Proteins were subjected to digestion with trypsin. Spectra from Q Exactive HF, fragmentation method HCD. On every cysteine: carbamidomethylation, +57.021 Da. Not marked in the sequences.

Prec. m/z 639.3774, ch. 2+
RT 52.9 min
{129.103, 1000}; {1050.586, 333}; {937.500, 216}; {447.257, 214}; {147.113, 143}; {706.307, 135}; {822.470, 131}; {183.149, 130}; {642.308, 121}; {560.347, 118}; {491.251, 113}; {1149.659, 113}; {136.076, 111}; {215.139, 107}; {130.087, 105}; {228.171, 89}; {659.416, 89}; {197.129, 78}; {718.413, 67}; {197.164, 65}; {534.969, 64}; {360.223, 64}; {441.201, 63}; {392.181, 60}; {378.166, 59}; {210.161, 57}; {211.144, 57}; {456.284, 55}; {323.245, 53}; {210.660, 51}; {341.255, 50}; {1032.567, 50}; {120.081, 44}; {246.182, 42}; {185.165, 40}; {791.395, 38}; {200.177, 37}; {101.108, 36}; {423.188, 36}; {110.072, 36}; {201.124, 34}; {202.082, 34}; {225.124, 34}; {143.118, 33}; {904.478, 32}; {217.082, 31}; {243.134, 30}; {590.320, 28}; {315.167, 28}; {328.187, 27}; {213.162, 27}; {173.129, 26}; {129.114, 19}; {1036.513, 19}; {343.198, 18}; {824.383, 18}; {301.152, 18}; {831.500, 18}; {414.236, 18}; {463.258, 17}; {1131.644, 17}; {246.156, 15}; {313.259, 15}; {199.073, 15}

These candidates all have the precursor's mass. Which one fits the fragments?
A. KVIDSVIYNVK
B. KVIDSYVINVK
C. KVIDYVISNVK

Select C (KVIDYVISNVK). Matched b and y ions: 12 for A, 12 for B and 17 for C.

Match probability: 99%
Interpreted peaks:
101.11  a1
129.10  y1-H2O
130.09  y1-NH3
136.08  imm(Y)
147.11  y1
173.13  internal IS-CO
185.17  internal VI-CO
200.18  a2
201.12  internal IS
202.08  internal SN
210.16  b2-H2O
211.14  b2-NH3
213.16  internal VI
228.17  b2
246.18  y2
301.15  internal SNV
313.26  a3
315.17  internal ISN
323.25  b3-H2O
328.19  internal VID
341.26  b3
343.20  y3-NH3
360.22  y3
378.17  internal DYV
392.18  internal IDY
414.24  internal VISN
447.26  y4
456.28  b4
463.26  internal YVIS
491.25  internal VIDY
560.35  y5
659.42  y6
718.41  b6
822.47  y7
831.50  b7
937.50  y8
1032.57  b9
1050.59  y9
1131.64  b10
1149.66  y10